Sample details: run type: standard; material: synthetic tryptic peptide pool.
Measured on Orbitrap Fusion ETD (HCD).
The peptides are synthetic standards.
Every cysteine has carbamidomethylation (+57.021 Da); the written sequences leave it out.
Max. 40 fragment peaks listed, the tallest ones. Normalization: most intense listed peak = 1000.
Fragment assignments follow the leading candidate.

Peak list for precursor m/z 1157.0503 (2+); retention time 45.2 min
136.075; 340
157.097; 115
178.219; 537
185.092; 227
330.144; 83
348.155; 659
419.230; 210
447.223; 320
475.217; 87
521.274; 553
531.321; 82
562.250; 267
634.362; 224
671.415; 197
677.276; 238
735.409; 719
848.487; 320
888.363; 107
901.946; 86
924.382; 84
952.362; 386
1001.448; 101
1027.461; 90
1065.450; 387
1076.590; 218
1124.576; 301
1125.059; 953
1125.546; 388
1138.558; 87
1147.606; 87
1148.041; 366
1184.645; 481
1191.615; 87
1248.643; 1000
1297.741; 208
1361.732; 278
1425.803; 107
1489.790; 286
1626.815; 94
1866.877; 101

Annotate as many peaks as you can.
y4 (521.27), y5 (634.36), y6 (735.41), y7 (848.49), y9 (1076.59), y10 (1191.62), y11 (1248.64), y12 (1361.73), y14 (1489.79), y17 (1866.88), b2 (185.09), b3 (348.16), b4 (447.22), b5 (562.25), b6 (677.28), b9 (952.36), b10 (1065.45), y6-CH4SO (671.42), y11-CH4SO (1184.65), y12-CH4SO (1297.74), y14-CH4SO (1425.80), b3-H2O (330.14), b9-CH4SO (888.36), b10-CH4SO (1001.45), a2 (157.10), a4 (419.23), a9 (924.38), precursor-CH4SO²⁺ (1125.06), precursor-H2O²⁺ (1148.04), internal PYVD (475.22), Y immonium (136.08), precursor-CH4SO²⁺ iso1 (1125.55)

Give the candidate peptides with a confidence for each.
SPYVDDM[+15.9949]GAIGDEVITLNM[+15.9949]IK (confident, 99%)